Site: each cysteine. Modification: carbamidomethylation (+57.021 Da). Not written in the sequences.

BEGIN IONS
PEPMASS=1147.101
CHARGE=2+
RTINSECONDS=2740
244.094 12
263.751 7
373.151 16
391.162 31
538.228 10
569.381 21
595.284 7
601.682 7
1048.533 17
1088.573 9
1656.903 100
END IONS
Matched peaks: 244.094 b2, 373.151 b3-H2O, 391.162 b3, 538.228 b4, 569.381 y5, 1656.903 y15
Putative peptide: ENFFVPIDDATFQTVPALIR (confidence 90%)
PTMs: none
Molecular formula: C107H161N25O31
Monoisotopic mass: 2292.1790 Da
Cleavages seen: 5 of 19
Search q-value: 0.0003
Precursor neutral mass: 2292.187 Da

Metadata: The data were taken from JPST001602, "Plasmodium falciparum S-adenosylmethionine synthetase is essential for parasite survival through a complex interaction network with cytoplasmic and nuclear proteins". The sample: organism: Plasmodium falciparum; strain: NF54; extract: streptavidin pull-down of biotinylated proteins; method: nanoLC-MS/MS Orbitrap Exploris 480 DDA positive mode. Peptides were produced with trypsin as the protease. Fragmentation mode: HCD.